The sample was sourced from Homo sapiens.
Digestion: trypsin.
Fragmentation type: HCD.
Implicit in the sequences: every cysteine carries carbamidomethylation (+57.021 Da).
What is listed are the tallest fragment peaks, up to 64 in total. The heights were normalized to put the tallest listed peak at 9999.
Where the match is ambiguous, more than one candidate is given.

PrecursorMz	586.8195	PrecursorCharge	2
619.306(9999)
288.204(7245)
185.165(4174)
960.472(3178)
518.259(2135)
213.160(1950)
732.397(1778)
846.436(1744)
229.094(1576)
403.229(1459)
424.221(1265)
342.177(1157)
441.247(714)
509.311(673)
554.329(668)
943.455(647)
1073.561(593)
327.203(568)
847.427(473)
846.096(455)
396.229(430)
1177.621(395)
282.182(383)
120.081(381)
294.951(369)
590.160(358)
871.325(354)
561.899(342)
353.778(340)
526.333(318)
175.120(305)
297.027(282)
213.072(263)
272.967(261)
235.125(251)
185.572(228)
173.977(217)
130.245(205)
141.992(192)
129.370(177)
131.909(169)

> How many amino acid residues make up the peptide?
Residue count: 10.

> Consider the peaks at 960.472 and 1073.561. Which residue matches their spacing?
Subtraction gives 113.089, which matches the residue mass of leucine or isoleucine (L/I) (113.084).

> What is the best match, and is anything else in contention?
1. VLNNITN(deam)DLR [99%]

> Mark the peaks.
y1+ 175.120
a2+ 185.165
b2+ 213.160
NN internal 229.094
y2+ 288.204
b3+ 327.203
LNN internal 342.177
y3+ 403.229
b4-NH3+ 424.221
b4+ 441.247
y4+ 518.259
a5+ 526.333
b5+ 554.329
y5+ 619.306
y6+ 732.397
y7+ 846.436
y8-NH3+ 943.455
y8+ 960.472
y9+ 1073.561

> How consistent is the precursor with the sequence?
Theoretical m/z = 586.8171, thus error = +4.0 ppm.

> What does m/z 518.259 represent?
m/z 518.259 is y4+: the last 4 residues (NDLR), charge 1+.